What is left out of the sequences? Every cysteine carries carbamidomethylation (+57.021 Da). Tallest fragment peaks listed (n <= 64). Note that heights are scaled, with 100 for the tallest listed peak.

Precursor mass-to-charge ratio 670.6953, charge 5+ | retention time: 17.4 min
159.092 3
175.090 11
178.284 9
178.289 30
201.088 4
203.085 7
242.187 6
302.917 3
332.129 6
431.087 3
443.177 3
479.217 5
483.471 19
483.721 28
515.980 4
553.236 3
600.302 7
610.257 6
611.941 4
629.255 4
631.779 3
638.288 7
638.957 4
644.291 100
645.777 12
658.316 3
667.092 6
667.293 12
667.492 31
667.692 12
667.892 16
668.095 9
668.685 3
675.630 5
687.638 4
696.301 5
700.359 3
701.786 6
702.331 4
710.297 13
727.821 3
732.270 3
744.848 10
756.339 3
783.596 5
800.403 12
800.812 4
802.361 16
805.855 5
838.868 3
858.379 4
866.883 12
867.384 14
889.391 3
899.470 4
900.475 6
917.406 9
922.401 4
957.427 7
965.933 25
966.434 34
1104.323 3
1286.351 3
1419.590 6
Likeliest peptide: MAEENKWTDNAEPTEDSSDYHVTTSQHAR (secure)
PTMs: none | Theoretical neutral mass: 3348.4225 Da | Precursor error: +5.2 ppm | Share of listed intensity explained: 67% | Backbone bonds with an ion: 14 of 28 | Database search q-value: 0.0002 | Protein: Translation initiation factor IF-2 (infB, P0A706) | Protein positions: 209-237 | Taxon: Escherichia coli | Precursor neutral mass: 3348.440 Da | Residues the ladder does not order: M1-A2, E4-W7, T8-D9, S17-D19, Y20-H21, T23-R29
Assignments:
- y17+++, 644.291
- y17++ 13C, 966.434
- precursor-NH3^5 13C, 667.492
- y17++, 965.933
- precursor-NH3^5 13C3, 667.892
- y14++, 802.361
- y15++ 13C, 867.384
- b12++, 710.297
- precursor-NH3^5 13C2, 667.692
- precursor-NH3^5, 667.293
- b11++, 645.777
- y15++, 866.883
- y7+, 800.403
- a2+, 175.090
- y13++, 744.848
- y16++, 917.406
- y17-NH3++, 957.427
- b2+, 203.085
- y10++, 600.302
- b3+, 332.129
- b10++, 610.257
- b12+, 1419.590
- precursor-H2O^5, 667.092
- b12-NH3++, 701.786
- y16+++, 611.941
- y8+, 899.470
- internal AE, 201.088
- b9++, 553.236
- imm W, 159.092
- internal PTED, 443.177
- b7+, 889.391

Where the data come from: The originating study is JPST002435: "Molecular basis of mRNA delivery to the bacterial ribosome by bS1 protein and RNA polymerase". Source species: Escherichia coli. Whole-cell cross-linking of E. coli, RpoB pull-down, digestion, peptide size-exclusion chromatography fractionation; LC-MS/MS on Orbitrap Fusion Lumos. Sample conditions: fraction: peptide SEC fraction 6. Peptides were produced with trypsin as the protease. Data were collected with HCD fragmentation on Orbitrap Fusion Lumos.